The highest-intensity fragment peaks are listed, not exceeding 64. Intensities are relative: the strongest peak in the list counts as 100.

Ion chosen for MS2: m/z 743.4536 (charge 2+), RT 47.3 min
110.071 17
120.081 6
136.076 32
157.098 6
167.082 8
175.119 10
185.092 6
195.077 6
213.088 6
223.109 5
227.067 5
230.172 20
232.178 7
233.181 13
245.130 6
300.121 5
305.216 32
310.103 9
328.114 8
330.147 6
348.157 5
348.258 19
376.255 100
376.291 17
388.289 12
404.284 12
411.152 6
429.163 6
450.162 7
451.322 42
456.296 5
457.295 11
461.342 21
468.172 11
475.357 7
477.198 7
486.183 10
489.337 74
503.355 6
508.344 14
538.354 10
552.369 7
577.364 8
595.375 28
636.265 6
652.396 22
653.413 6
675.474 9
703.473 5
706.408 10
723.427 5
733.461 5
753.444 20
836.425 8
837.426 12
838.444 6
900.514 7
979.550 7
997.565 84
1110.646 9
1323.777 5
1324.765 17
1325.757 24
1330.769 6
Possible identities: {"[+304.2071]-AIPFTGSGK[+304.2071]": "99%"}
PTMs: a TMTpro tag on the N-terminus and a TMTpro tag on K9
Elemental formula: C56[13C]14H114N12[15N]4O18
Theoretical neutral mass: 1484.8848 Da
Share of listed intensity explained: 54%
Backbone bonds with an ion: 8 of 8
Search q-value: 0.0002
Protein's organism: Homo sapiens
Neutral mass: 1484.893 Da
Residues the ladder does not order: none
Explained peaks:
110.071 17 n/a
120.081 6 imm. F
136.076 32 n/a
157.098 6 n/a
167.082 8 n/a
175.119 10 n/a
185.092 6 n/a
195.077 6 n/a
213.088 6 n/a
223.109 5 n/a
227.067 5 n/a
230.172 20 n/a
232.178 7 n/a
233.181 13 n/a
245.130 6 internal PF
300.121 5 n/a
305.216 32 intact tag
310.103 9 n/a
328.114 8 n/a
330.147 6 n/a
348.157 5 n/a
348.258 19 a1
376.255 100 b1
376.291 17 n/a
388.289 12 n/a
404.284 12 n/a
411.152 6 n/a
429.163 6 n/a
450.162 7 n/a
451.322 42 y1
456.296 5 n/a
457.295 11 n/a
461.342 21 a2
468.172 11 n/a
475.357 7 n/a
477.198 7 n/a
486.183 10 n/a
489.337 74 b2
503.355 6 n/a
508.344 14 y2
538.354 10 n/a
552.369 7 n/a
577.364 8 y3-H2O
595.375 28 y3
636.265 6 n/a
652.396 22 y4
653.413 6 n/a
675.474 9 n/a
703.473 5 n/a
706.408 10 n/a
723.427 5 n/a
733.461 5 b4
753.444 20 y5
836.425 8 n/a
837.426 12 n/a
838.444 6 n/a
900.514 7 y6
979.550 7 y7-H2O
997.565 84 y7
1110.646 9 y8
1323.777 5 n/a
1324.765 17 n/a
1325.757 24 n/a
1330.769 6 n/a

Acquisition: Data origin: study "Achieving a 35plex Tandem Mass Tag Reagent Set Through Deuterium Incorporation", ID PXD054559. The sample comes from Homo sapiens. The sample: material: cells. Proteolytic enzyme: trypsin. Spectra were acquired by HCD fragmentation.